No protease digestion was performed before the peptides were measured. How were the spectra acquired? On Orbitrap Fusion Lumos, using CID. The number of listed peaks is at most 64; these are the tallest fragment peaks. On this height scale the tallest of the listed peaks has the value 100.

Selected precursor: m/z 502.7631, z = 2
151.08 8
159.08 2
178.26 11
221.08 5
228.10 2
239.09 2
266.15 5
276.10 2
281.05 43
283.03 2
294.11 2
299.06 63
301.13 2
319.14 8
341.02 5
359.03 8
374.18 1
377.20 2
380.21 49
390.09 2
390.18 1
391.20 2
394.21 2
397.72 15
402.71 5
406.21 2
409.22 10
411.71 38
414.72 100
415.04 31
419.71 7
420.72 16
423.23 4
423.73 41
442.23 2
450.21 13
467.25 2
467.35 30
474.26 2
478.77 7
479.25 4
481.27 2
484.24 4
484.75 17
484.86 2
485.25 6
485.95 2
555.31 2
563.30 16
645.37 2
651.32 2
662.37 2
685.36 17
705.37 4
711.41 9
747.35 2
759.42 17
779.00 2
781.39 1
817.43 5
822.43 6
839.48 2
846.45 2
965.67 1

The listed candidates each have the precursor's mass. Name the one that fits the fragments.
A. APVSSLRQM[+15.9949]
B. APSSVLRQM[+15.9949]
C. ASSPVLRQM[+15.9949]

Which one? C, ASSPVLRQM[+15.9949]. Matched ions (b and y): 8 for A, 9 for B and 14 for C.

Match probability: 99%
Matched peaks: 294.11 -> y2; 450.21 -> y3; 563.30 -> y4; 662.37 -> y5; 759.42 -> y6; 380.21 -> y6++; 846.45 -> y7; 423.73 -> y7++; 467.25 -> y8++; 159.08 -> b2; 442.23 -> b5; 555.31 -> b6; 711.41 -> b7; 839.48 -> b8; 276.10 -> y2-H2O; 414.72 -> y7-H2O++; 228.10 -> b3-H2O